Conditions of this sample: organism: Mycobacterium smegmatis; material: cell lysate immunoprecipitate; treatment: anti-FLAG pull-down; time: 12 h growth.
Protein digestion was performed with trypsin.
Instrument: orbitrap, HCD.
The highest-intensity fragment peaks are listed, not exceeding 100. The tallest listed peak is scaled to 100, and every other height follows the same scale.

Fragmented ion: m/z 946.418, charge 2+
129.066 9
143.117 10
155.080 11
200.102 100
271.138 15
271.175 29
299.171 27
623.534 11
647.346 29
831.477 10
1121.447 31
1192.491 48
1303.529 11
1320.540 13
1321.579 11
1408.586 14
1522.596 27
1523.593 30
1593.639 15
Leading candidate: GAAVADSQADEDDSAATAAR (probable)
Mods: none | Elemental formula: C73H118N24O35 | Calculated mass: 1890.8191 Da | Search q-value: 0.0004 | Residues the ladder does not order: G1-A2, D6-S7, D10-D13, S14-R20
Peak assignments:
- 129.066: b2
- 200.102: b3
- 271.175: a4
- 299.171: b4
- 647.346: y7
- 1121.447: y11
- 1192.491: y12
- 1303.529: y13-17
- 1320.540: y13
- 1522.596: y15
- 1523.593: y15 M+1
- 1593.639: y16